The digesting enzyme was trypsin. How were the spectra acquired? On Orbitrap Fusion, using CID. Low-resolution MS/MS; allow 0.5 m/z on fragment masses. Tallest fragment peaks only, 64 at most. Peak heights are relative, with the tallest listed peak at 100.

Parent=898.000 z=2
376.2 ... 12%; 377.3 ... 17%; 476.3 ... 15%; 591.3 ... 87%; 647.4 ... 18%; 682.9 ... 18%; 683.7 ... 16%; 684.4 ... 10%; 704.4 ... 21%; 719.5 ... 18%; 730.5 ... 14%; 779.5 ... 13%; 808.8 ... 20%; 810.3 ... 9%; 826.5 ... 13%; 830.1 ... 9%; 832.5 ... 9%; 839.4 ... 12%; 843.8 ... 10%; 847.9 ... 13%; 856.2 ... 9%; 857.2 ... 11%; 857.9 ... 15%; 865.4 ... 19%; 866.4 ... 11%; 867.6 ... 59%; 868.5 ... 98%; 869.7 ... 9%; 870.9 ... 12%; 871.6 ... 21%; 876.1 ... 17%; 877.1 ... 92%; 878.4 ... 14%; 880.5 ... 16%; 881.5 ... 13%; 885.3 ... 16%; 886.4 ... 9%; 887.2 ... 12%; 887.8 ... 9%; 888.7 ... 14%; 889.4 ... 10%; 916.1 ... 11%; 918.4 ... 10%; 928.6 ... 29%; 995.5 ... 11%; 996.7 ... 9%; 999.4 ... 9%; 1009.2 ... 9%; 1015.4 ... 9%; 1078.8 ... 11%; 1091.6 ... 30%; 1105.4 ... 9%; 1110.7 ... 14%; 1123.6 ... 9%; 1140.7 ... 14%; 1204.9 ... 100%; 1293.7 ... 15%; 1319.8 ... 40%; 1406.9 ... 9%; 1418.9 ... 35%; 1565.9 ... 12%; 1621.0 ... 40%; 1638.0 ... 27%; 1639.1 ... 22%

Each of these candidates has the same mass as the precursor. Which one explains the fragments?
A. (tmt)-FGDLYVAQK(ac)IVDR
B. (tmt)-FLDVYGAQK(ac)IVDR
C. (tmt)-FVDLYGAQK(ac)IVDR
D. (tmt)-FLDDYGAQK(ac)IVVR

It's C: (tmt)-FVDLYGAQK(ac)IVDR. Compare the matched b and y ions: 9 for A, 13 for B, 17 for C and 3 for D.

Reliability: 99%
Annotation:
377.3	b1
476.3	b2
591.3	b3
704.4	b4
867.6	b5
871.6	y7
928.6	y8
995.5	b7
1091.6	y9
1123.6	b8
1204.9	y10
1293.7	b9
1319.8	y11
1406.9	b10
1418.9	y12
1621.0	b12